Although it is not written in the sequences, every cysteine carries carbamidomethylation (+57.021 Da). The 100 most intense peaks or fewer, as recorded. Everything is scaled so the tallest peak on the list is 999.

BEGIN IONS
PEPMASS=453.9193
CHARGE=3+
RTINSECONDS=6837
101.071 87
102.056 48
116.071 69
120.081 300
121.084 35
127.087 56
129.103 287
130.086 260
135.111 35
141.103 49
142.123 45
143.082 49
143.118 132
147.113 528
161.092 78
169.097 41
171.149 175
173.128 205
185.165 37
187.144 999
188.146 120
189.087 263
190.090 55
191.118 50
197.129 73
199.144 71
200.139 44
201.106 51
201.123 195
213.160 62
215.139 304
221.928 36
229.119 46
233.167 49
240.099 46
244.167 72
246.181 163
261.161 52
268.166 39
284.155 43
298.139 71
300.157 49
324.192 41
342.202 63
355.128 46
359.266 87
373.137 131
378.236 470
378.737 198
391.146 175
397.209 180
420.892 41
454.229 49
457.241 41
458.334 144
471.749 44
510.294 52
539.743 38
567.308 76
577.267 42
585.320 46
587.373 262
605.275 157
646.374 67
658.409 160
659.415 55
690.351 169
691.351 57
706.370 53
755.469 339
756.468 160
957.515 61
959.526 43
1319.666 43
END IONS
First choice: TISTSDPAEVLVK - 99%
Modifications: none
Elemental formula: C59H102N14O22
Theoretical neutral mass: 1358.7293 Da
Error: +5.0 ppm
Bond coverage: 9 of 12
Taxon: Homo sapiens
Measured neutral mass: 1358.736 Da
Residues the ladder does not order: T1-I2, S3-T4, S5-D6
Peak identities: imm. E 102.06, y1-H2O 129.10, y1-NH3 130.09, internal-PA-CO 141.10, y1 147.11, internal-ST-CO 161.09, internal-PA 169.10, internal-IS-CO 173.13, internal-VL-CO 185.17, a2 187.14, a2 isotope 188.15, internal-ST 189.09, internal-ST isotope 190.09, b2-H2O 197.13, internal-IS 201.12, internal-VL 213.16, b2 215.14, internal-EV 229.12, y2 246.18, internal-PAE 298.14, internal-AEV 300.16, internal-EVL-H2O 324.19, internal-EVL 342.20, y3 359.27, y7^2+ 378.24, y7^2+ isotope 378.74, internal-STSD 391.15, internal-PAEV 397.21, y4 458.33, internal-PAEVL 510.29, y5 587.37, b6 605.28, y6 658.41, y6 isotope 659.42, y7 755.47, y7 isotope 756.47, y9 957.52

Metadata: Sample from Homo sapiens. Sample conditions: material: colorectal tissue, microdissected cells (FFPE); clinical group: adenoma. Proteolysis: trypsin. MS2 fragmentation method: HCD.